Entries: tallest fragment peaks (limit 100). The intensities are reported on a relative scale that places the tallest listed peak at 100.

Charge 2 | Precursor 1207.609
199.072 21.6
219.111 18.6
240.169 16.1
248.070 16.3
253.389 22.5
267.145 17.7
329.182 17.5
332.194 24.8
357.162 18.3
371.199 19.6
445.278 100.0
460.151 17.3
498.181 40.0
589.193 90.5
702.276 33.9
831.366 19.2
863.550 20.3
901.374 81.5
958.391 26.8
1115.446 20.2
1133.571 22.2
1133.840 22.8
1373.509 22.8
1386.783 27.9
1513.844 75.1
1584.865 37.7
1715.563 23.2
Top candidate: (pyro)-QTSC(cam)ELQAGAAAAC(cam)LLDLIIQGK
P(correct): 90%
Modifications: cyclisation to pyroglutamate on the N-terminus, carbamidomethylation on C4 and carbamidomethylation on C14 | Formula: C102H172N28O35S2 | Cleavages seen: 8 of 22 | Protein's organism: Nematostella vectensis
Annotated peaks: {"y3": 332.194, "y4": 445.278, "y15": 1513.844, "y16": 1584.865, "b4": 460.151, "b5": 589.193, "b6": 702.276, "b8": 901.374, "b9": 958.391, "internal-SC(cam)": 248.070}

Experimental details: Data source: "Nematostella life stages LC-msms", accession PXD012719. The sample originates from Nematostella vectensis. Cleaved with trypsin. Recorded on Q Exactive. Fragments with a clear isotope pattern were recalculated as singly charged ions.